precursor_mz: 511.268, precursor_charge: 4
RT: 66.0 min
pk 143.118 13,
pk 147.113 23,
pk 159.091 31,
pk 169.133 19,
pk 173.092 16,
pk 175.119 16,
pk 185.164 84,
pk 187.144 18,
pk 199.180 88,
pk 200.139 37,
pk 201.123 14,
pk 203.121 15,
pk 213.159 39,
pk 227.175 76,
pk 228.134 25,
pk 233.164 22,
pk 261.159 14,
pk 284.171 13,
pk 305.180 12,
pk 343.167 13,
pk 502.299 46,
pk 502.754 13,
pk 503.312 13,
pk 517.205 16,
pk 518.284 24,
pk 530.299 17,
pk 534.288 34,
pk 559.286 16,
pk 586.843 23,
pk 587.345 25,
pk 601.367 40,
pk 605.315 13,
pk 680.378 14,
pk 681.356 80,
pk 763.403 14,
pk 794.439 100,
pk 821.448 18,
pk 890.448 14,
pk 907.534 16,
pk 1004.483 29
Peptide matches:
#1 NIEC[Carbamidomethyl]PVLVINGDLSPHHK (very high)
Theoretical neutral mass: 2041.0415 Da | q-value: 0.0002 | Residues the ladder does not order: N1-I2, E3-C4, P5-V8, G11-L13, P15-H16
Fragment annotation:
pk 143.118 13 [unassigned],
pk 147.113 23 [y1],
pk 159.091 31 [unassigned],
pk 169.133 19 [unassigned],
pk 173.092 16 [unassigned],
pk 175.119 16 [unassigned],
pk 185.164 84 [unassigned],
pk 187.144 18 [unassigned],
pk 199.180 88 [unassigned],
pk 200.139 37 [a2],
pk 201.123 14 [unassigned],
pk 203.121 15 [unassigned],
pk 213.159 39 [unassigned],
pk 227.175 76 [unassigned],
pk 228.134 25 [b2],
pk 233.164 22 [unassigned],
pk 261.159 14 [unassigned],
pk 284.171 13 [y2],
pk 305.180 12 [unassigned],
pk 343.167 13 [unassigned],
pk 502.299 46 [unassigned],
pk 502.754 13 [y9^2],
pk 503.312 13 [unassigned],
pk 517.205 16 [b4],
pk 518.284 24 [y4],
pk 530.299 17 [unassigned],
pk 534.288 34 [unassigned],
pk 559.286 16 [y10^2],
pk 586.843 23 [unassigned],
pk 587.345 25 [unassigned],
pk 601.367 40 [unassigned],
pk 605.315 13 [y5],
pk 680.378 14 [unassigned],
pk 681.356 80 [unassigned],
pk 763.403 14 [unassigned],
pk 794.439 100 [unassigned],
pk 821.448 18 [unassigned],
pk 890.448 14 [y8],
pk 907.534 16 [unassigned],
pk 1004.483 29 [y9]
Another precursor seems to contribute: ILIFSAATGK (2+), giving 227.175 -> b2, 305.180 -> y3, 534.288 -> y6, 681.356 -> y7, 794.439 -> y8

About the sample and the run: Proteins were proteolysed with trypsin. Note that the data were acquired on Q Exactive HF-X with HCD fragmentation.